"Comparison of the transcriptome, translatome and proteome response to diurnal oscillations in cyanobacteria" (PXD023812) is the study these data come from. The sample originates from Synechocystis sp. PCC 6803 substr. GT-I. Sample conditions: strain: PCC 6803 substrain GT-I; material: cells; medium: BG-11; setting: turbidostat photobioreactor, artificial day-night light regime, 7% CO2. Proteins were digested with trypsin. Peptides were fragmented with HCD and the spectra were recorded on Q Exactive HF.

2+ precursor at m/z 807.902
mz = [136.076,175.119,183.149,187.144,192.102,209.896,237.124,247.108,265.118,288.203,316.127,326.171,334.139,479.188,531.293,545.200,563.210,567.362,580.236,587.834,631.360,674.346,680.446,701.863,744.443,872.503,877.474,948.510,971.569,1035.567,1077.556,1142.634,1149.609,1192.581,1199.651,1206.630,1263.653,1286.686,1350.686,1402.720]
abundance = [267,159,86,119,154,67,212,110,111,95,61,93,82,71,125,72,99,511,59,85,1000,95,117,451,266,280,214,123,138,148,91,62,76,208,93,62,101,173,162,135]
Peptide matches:
1. YTSGGNYQIPM(+15.99)VIR 99%
Chemical formula: C71H111N19O22S
Bonds covered: 10 of 13
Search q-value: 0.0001
Source protein: Pyruvate dehydrogenase E1 beta subunit (pdhB, P73405)
Location: 103-116
Species: Synechocystis sp.
Measured neutral mass: 1613.789 Da
Residues whose order the peaks leave open: Y1-T2, P10-V12
Peaks accounted for:
Imm-Y 136.076
y1 175.119
a2 237.124
b2-H2O 247.108
b2 265.118
y2 288.203
int(SGGN) 316.127
b3-H2O 334.139
b6-NH3 563.210
y5-CH4SO 567.362
b6 580.236
y5 631.360
y6-CH4SO 680.446
y6 744.443
y7 872.503
y8-CH4SO 971.569
y8 1035.567
y10-CH4SO 1142.634
y9 1149.609
y11-CH4SO 1199.651
y10 1206.630
y11 1263.653
y12-CH4SO 1286.686
y12 1350.686